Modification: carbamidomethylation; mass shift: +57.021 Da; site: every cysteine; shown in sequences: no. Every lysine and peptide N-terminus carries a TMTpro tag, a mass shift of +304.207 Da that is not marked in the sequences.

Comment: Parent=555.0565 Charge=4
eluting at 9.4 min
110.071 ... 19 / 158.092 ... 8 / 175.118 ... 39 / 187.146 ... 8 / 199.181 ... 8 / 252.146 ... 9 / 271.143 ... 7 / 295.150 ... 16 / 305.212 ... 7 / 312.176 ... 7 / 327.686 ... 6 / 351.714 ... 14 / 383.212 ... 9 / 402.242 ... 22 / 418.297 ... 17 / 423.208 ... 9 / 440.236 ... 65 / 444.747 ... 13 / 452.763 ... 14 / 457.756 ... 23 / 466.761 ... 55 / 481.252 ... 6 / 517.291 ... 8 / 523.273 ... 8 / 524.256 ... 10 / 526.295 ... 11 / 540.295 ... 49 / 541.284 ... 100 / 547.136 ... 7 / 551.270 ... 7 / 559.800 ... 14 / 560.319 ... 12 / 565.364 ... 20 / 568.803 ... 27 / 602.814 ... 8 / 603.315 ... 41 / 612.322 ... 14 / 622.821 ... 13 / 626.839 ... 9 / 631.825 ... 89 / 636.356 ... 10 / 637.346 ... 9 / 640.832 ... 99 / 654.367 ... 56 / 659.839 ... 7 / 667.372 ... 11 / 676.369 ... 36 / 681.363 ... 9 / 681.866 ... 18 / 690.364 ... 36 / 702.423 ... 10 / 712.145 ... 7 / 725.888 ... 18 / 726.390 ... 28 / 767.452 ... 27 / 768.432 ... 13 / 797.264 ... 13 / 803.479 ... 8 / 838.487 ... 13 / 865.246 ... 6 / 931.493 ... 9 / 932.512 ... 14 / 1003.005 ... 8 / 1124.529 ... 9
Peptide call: IFHTEFGSGVAILTGAHR, 0.99
Calculated monoisotopic mass: 2216.2027 Da | Precursor error: -2.6 ppm | Matched intensity: 79% | Backbone bonds with an ion: 17 of 17 | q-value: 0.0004 | Species: Homo sapiens | Observed mass: 2216.197 Da
What each peak is: 110.071 = imm H, 158.092 = y1-NH3, 175.118 = y1, 271.143 = y5 2+, 295.150 = y2-NH3, 305.212 = tag ion, 312.176 = y2, 327.686 = y6 2+, 351.714 = b3 2+, 383.212 = y3, 402.242 = b4 2+, 418.297 = b1, 423.208 = y4-NH3, 440.236 = y4, 457.756 = b5-H2O 2+, 466.761 = b5 2+, 523.273 = y5-H2O, 524.256 = y5-NH3, 540.295 = b6 2+, 541.284 = y5, 559.800 = b7-H2O 2+, 565.364 = b2, 568.803 = b7 2+, 603.315 = b8-H2O 2+, 612.322 = b8 2+, 631.825 = b9-H2O 2+, 636.356 = y6-H2O, 637.346 = y6-NH3, 640.832 = b9 2+, 654.367 = y6, 681.363 = b10-H2O 2+, 690.364 = b10 2+, 702.423 = b3, 725.888 = b11 2+, 726.390 = b11 2+ isotope, 767.452 = y7, 803.479 = b4, 838.487 = y8, 932.512 = b5

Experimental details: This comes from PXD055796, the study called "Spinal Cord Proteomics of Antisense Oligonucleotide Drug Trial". Origin (species): Homo sapiens. Recorded for this sample: run type: fraction series; material: spinal cord tissue; extract: high-pH reversed-phase peptide fraction; fraction: 28. Enzyme used for proteolysis: trypsin. The mass spectrometer used was Orbitrap Astral, with HCD as the fragmentation method.